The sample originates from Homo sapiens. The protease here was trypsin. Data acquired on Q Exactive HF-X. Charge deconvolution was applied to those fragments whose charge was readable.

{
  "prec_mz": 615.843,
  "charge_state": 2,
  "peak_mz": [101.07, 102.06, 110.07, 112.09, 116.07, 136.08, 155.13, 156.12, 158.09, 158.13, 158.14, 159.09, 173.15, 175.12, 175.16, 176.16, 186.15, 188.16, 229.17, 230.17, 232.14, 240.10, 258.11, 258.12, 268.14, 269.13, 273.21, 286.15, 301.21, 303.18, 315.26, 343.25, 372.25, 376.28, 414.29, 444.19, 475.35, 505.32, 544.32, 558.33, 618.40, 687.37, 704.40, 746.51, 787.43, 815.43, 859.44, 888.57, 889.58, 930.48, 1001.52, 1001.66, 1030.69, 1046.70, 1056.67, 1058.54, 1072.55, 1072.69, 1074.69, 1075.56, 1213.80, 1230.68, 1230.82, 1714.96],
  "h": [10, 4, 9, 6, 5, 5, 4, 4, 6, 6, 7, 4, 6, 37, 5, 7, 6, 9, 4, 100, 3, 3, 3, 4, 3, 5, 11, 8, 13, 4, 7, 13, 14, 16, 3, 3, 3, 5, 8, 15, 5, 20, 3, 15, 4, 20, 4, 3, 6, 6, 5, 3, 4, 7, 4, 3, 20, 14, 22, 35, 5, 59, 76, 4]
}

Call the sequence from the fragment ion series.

The precursor is at m/z 615.843, its charge is 2+, and its neutral mass is 1229.671 Da.

y fragments, read from the C-terminus, starting with one water and one proton (19.018):
y1 175.12: +156.10 = R
y2 303.18: +128.06 = Q
y4 544.32: +241.14 = a gap (could be L/I + Q, in either order)
y6 859.44: +315.12 = a gap (could be E + W, in either order)
y7 930.48: +71.04 = A
Intact peptide (MH+) less the final y ion: 300.20 = A with the terminal +229.16

Beginning at a proton (1.007), read the b ions from the N-terminus:
b1 301.21: +300.20 = A with the terminal +229.16
b2 372.25: +71.04 = A
b3 558.33: +186.08 = W
b4 687.37: +129.04 = E
b5 815.43: +128.06 = Q
Interval from the last b ion to the full peptide (MH+ less H2O): 397.24 = an open gap

Joining the ladders at b 815.43 and y 303.18: 113.08 = L/I

Assigned peptide [TMT6plex]-AAWEQIQR, theoretical mass 1229.672 Da. The steps do not tell L from I, so the letters chosen there are not shown by the ladders.

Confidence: 99%
Explained peaks: imm Q 101.07, imm E 102.06, imm R-NH3 112.09, y1-NH3 158.09, imm W 159.09, y1 175.12, whole tag 230.17, a1 273.21, y2-NH3 286.15, b1 301.21, y2 303.18, b2 372.25, internal WEQ 444.19, y4 544.32, b3 558.33, b4 687.37, a5 787.43, b5 815.43, y6 859.44, y7 930.48, prec 1230.68